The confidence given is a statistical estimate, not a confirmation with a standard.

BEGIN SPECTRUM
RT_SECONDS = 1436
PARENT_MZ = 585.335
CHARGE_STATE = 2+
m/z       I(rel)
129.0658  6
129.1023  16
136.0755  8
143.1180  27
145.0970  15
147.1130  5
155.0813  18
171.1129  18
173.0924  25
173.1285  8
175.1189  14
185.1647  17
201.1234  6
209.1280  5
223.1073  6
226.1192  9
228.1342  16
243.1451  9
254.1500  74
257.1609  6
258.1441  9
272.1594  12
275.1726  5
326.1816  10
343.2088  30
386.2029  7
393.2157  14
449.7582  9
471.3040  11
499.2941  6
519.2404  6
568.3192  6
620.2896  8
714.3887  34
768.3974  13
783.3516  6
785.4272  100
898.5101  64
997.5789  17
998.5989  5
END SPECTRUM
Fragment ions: 145.0970 is a2, 155.0813 is b2-H2O, 173.0924 is b2, 173.1285 is internal-TV-CO, 175.1189 is y1, 201.1234 is internal-TV, 243.1451 is internal-NK, 254.1500 is b3-H2O, 272.1594 is b3, 326.1816 is y3-NH3, 343.2088 is y3, 393.2157 is y7(2+), 449.7582 is y8(2+), 471.3040 is y4, 499.2941 is y9(2+), 568.3192 is y5-NH3, 714.3887 is y6, 768.3974 is y7-NH3, 785.4272 is y7, 898.5101 is y8, 997.5789 is y9
Candidate: ATVIAENKPAR
How sure: confident
Mods: none
Monoisotopic mass: 1168.6564 Da
Explained intensity: 73%
Bond coverage: 7 of 10
Order not fixed by the main ion series: A1-T2, E6-N7, P9-A10
Another precursor seems to contribute: VAGASYTDEQK/2 at m/z 584.78, with 147.1130 is y1, 171.1129 is b2, 228.1342 is b3, 275.1726 is y2, 386.2029 is b5, 519.2404 is y4, 620.2896 is y5, 783.3516 is y6

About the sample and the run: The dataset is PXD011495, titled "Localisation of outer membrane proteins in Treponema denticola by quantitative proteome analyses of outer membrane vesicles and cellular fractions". The sample originates from Treponema denticola ATCC 35405. The protein sample was treated with trypsin for digestion. MS used: Q Exactive.